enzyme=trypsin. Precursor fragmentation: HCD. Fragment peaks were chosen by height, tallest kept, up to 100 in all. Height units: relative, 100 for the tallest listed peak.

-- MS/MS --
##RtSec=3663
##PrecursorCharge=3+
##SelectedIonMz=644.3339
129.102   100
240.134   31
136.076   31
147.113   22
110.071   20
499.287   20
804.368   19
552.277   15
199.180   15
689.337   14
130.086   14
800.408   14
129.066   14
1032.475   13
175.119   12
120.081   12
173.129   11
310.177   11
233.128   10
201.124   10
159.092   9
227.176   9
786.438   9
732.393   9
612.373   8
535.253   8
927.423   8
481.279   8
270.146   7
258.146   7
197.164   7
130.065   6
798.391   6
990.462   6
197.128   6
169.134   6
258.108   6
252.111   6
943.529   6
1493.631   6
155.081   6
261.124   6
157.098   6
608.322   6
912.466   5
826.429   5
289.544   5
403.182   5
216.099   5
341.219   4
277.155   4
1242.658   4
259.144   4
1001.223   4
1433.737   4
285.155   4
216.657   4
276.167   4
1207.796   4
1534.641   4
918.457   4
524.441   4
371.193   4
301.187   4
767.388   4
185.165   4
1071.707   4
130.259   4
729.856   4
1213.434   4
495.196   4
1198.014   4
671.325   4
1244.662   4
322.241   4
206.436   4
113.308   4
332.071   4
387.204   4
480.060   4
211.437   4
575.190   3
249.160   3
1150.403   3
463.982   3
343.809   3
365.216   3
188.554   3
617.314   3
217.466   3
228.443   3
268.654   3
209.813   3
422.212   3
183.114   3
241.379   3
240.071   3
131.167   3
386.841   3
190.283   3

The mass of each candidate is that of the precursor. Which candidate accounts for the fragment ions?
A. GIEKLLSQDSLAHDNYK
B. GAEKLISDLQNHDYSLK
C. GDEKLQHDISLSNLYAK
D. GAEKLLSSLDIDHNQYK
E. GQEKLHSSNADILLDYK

(D)
Matched b and y fragment ions: 2 for A, 5 for B, 2 for C, 12 for D and 2 for E.

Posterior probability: 99%
Peak labels:
110.071  Imm-H
129.066  b2
129.102  y1-H2O
130.086  y1-NH3
136.076  Imm-Y
147.113  y1
258.108  b3
310.177  y2
403.182  internal SSLD
481.279  b5-H2O
495.196  internal DHNQ
499.287  b5
535.253  y4-NH3
552.277  y4
612.373  b6
689.337  y5
786.438  b8
804.368  y6
1032.475  y8
1242.658  b12